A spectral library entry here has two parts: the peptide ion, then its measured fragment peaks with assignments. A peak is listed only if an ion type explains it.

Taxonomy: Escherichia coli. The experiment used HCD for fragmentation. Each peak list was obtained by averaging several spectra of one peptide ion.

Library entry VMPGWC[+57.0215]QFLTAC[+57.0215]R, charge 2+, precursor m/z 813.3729
101.071 38 immonium Q
104.053 44 immonium M
120.081 51 immonium F
127.087 45 int. PG-CO
133.043 30 immonium C(cam)
155.082 111 int. PG
159.092 366 immonium W
175.119 117 y1
197.129 25 int. LT-H2O
203.121 229 a2
215.139 30 int. LT
231.116 60 b2
289.096 32 int. C[+57.0215]Q
318.123 25 y2-NH3
335.151 71 y2
341.161 156 int. PGW
347.117 52 int. WC[+57.0215]
406.185 114 y3
501.191 64 int. PGWC[+57.0215]
507.233 256 y4
528.241 41 y8^2+
612.768 40 y9-NH3^2+
620.318 211 y5
629.247 28 int. PGWC[+57.0215]Q
689.313 39 y11-H2O^2+
698.317 999 y11^2+
767.385 272 y6
776.316 34 int. PGWC[+57.0215]QF
878.417 39 y7-NH3
895.445 289 y7
1038.446 24 y8-NH3
1055.474 548 y8
1241.553 105 y9
1298.571 303 y10
1395.627 390 y11
Chance of being right: 99%

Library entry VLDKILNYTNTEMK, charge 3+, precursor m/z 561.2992
129.102 779 y1-H2O
130.086 138 y1-NH3
136.076 764 immonium Y
147.113 269 y1
185.165 999 a2
213.160 286 b2
228.135 77 int. LN
244.130 335 int. DK
278.153 312 y2
389.185 77 y3-H2O
407.196 66 y3
508.243 143 y4
569.367 102 b5
605.260 79 y5-NH3
622.285 365 y5
677.856 100 y11^2+
682.448 102 b6
723.333 498 y6
726.859 102 y12-NH3^2+
735.368 290 y12^2+
791.909 167 y13^2+
796.492 135 b7
886.397 288 y7
1000.440 302 y8
1096.498 90 y9-NH3
1113.524 414 y9
1226.606 166 y10
Chance of being right: 99%